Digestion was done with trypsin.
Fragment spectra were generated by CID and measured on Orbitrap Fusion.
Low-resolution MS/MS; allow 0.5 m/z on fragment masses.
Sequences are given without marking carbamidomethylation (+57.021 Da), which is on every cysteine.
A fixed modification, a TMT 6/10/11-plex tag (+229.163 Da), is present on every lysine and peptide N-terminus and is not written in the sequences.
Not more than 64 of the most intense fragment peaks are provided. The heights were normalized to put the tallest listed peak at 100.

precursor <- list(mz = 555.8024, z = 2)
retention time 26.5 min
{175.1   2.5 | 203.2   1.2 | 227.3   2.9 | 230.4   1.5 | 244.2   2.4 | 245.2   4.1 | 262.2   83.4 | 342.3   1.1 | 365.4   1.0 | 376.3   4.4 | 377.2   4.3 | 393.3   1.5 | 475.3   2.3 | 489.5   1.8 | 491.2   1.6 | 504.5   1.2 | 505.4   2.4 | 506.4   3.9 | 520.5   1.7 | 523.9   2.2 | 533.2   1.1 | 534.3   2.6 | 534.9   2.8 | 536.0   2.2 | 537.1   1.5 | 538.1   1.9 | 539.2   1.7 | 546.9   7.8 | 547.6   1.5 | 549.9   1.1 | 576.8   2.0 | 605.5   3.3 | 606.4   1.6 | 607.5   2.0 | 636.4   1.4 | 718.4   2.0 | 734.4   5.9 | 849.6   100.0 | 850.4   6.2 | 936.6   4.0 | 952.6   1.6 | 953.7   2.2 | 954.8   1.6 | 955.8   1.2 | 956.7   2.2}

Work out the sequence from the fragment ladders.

At charge 2+, a precursor m/z of 555.8024 gives a neutral mass of 1109.590 Da.

The y ladder begins at 19.018 (water plus a proton) and is read from the C-terminus:
y1 175.1: +156.1 = R
y2 262.2: +87.1 = S
y3 377.2: +115.0 = D
y 718.4: +341.2 = a gap that this step does not resolve
Between the last y ion and the whole peptide (MH+): 392.2 = Y with the terminal +229.16

b ions in order from the N-terminus, measured from a proton (1.007):
b2 506.4: +505.4 = a gap, perhaps E + F, or E + M(+15.99), or L/I + Y, after taking off the terminal +229.16
b3 605.5: +99.1 = V
b4 734.4: +128.9 = E
b5 849.6: +115.2 = D
b6 936.6: +87.0 = S
From the last b ion to the whole peptide (MH+, less water): 156.0 = R

b 506.4 plus y 718.4 differs from the neutral mass plus two protons by 113.2 = L/I

The matched peptide reads YLVEDSR and has a calculated mass of 1109.592 Da. The mass differences alone cannot distinguish L from I.

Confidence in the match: 0.99
Interpreted peaks: 175.1: y1, 244.2: y2-H2O, 262.2: y2, 377.2: y3, 506.4: b2, 546.9: precursor-H2O²⁺, 605.5: b3, 606.4: b3 iso1, 718.4: y6, 734.4: b4, 849.6: b5, 850.4: b5 iso1, 936.6: b6